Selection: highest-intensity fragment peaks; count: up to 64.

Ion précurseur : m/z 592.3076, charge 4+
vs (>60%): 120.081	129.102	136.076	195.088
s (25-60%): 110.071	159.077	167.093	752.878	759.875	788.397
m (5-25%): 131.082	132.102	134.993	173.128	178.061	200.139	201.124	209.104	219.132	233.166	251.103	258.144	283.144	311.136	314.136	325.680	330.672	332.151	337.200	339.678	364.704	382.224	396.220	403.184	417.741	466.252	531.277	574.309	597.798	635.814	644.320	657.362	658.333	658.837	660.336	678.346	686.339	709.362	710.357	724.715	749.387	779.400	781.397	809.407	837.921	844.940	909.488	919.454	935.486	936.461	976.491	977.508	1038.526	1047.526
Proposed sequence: GHHAKFIASTGMDRSLKFYSL 99%
Modified residues: none
Molecular formula: C107H164N30O29S
Calculated mass: 2365.2001 Da
Backbone bonds with an ion: 12 of 20
From protein: Pre-mRNA-processing factor 19 (PRPF19, Q9UMS4)
Residues: 484-504
Measured neutral mass: 2365.201 Da
Stretches of unproven order: G1-H2, G11-L16, K17-Y19
Fragment ions:
y1 132.102
y2 219.132
y5 657.362
y11++ 658.837
y12++ 709.362
y13++ 752.878
y14++ 788.397
y15++ 844.940
y19+++ 724.715
b2 195.088
b3 332.151
b4 403.184
b5 531.277
b6 678.346
b6++ 339.678
b7++ 396.220
y2-H2O 201.124
b3-H2O 314.136
b6-H2O 660.336
b6-H2O++ 330.672
b9-H2O++ 466.252
a2 167.093
internal-AK 200.139
internal-HA 209.104
internal-YS 251.103
internal-HAK 337.200
imm. H 110.071
imm. F 120.081
imm. Y 136.076
Likely interfering peptide: TGVFTTMEKAGAHLQGGA [z=3] - b2 159.077, b3 258.144, y8 710.357, y9 781.397, y10 909.488

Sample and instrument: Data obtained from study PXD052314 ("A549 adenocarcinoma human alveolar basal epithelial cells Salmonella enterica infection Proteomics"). Species in the dataset: Escherichia coli and Homo sapiens. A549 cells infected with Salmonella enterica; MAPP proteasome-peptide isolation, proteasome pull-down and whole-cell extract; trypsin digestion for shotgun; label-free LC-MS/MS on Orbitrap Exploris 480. The sample: strain: A549; material: cells. These are peptides measured without any protease digest. The peptide ions were fragmented by HCD; the mass spectrometer was Orbitrap Exploris 480.